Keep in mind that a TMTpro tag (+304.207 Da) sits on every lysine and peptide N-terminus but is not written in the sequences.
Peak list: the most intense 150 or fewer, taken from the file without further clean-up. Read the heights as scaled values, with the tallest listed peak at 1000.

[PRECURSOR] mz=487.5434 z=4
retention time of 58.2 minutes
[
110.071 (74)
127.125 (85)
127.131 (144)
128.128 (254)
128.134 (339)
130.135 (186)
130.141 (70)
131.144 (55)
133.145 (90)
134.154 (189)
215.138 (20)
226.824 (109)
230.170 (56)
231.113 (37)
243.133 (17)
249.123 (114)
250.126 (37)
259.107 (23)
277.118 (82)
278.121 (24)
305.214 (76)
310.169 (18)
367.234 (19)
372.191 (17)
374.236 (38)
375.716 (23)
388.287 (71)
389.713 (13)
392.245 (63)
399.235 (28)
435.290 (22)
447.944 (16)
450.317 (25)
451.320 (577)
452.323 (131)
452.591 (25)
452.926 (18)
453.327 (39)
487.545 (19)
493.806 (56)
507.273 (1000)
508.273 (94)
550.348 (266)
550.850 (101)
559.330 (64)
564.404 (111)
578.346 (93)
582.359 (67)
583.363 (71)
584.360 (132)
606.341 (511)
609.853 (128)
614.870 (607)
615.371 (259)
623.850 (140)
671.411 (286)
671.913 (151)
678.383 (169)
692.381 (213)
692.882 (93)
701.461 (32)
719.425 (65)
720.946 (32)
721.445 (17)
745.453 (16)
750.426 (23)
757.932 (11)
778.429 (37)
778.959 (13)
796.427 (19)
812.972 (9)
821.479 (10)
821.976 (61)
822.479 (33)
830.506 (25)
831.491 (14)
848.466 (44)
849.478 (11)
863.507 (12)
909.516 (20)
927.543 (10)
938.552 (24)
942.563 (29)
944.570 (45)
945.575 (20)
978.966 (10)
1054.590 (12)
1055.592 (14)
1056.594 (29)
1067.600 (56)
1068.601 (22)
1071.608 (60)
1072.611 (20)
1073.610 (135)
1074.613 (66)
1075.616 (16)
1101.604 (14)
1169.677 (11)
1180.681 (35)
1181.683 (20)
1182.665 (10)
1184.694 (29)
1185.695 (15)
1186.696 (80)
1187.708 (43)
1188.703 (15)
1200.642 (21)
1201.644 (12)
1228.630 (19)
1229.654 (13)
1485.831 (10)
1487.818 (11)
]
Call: SDVIEIREHLK 0.99
Mods: only the fixed ones
Calculated monoisotopic mass: 1946.1446 Da
Precursor error: -0.1 ppm
Explained intensity: 73%
Cleavages seen: 10 of 10
Fragment matches:
- 110.071: H immonium
- 127.125: tag reporter
- 127.131: tag reporter
- 128.128: tag reporter
- 128.134: tag reporter
- 130.135: tag reporter
- 130.141: tag reporter
- 131.144: tag reporter
- 133.145: tag reporter
- 134.154: tag reporter
- 215.138: internal IE-CO
- 243.133: internal IE
- 305.214: intact tag
- 367.234: y_6 3+
- 392.245: b_1
- 399.235: internal EIR
- 447.944: y_8 3+
- 451.320: y_1
- 452.323: y_1 isotope
- 453.327: y_1 2nd isotope
- 487.545: p 4+
- 493.806: y_5 2+
- 507.273: b_2
- 508.273: b_2 isotope
- 550.348: y_6 2+
- 550.850: y_6 2+ isotope
- 559.330: b_7 2+
- 564.404: y_2
- 578.346: a_3
- 606.341: b_3
- 614.870: y_7 2+
- 615.371: y_7 2+ isotope
- 623.850: b_8 2+
- 671.411: y_8 2+
- 671.913: y_8 2+ isotope
- 692.381: b_9 2+
- 692.882: b_9 2+ isotope
- 701.461: y_3
- 719.425: b_4
- 720.946: y_9 2+
- 721.445: y_9 2+ isotope
- 830.506: y_4
- 848.466: b_5

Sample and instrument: Proteins were digested with trypsin. For these measurements the instrument was Orbitrap Fusion Lumos.